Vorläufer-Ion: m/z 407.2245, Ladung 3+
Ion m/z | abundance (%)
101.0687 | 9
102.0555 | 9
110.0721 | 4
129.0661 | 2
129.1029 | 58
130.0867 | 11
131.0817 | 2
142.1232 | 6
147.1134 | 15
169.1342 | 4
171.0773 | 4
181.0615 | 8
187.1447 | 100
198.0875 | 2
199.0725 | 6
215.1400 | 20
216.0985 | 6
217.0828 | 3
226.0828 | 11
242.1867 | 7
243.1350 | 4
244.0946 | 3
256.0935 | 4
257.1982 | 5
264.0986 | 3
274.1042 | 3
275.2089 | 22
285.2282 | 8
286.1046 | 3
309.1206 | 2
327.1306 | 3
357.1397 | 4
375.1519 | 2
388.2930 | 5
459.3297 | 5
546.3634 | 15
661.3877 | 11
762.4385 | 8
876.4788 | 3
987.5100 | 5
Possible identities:
  TLENTDSAIKK, probability 0.99
Calculated monoisotopic mass: 1218.6456 Da
Matched intensity: 85%
Backbone bonds with an ion: 9 of 10
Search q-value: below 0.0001
Order taken from the database: T1-L2
Ion assignments: [(102.0555, "Imm-E"), (129.1029, "y1-H2O"), (130.0867, "y1-NH3"), (147.1134, "y1"), (187.1447, "a2"), (198.0875, "internal NT-H2O"), (199.0725, "internal TD-H2O"), (215.1400, "b2"), (216.0985, "internal NT"), (217.0828, "internal TD"), (226.0828, "internal EN-H2O"), (242.1867, "internal IK"), (243.1350, "internal LE"), (244.0946, "internal EN"), (256.0935, "internal DSA-H2O"), (257.1982, "y2-H2O"), (274.1042, "internal DSA"), (275.2089, "y2"), (375.1519, "internal TDSA"), (388.2930, "y3"), (459.3297, "y4"), (546.3634, "y5"), (661.3877, "y6"), (762.4385, "y7"), (876.4788, "y8"), (987.5100, "y9-H2O")]

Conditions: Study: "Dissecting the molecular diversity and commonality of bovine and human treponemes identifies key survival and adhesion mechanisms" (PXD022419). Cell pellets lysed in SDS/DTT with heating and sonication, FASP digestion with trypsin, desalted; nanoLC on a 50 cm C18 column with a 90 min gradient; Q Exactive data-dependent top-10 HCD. Experimental condition: material: cell pellet. The digest was prepared with trypsin. Instrument of acquisition: Q Exactive.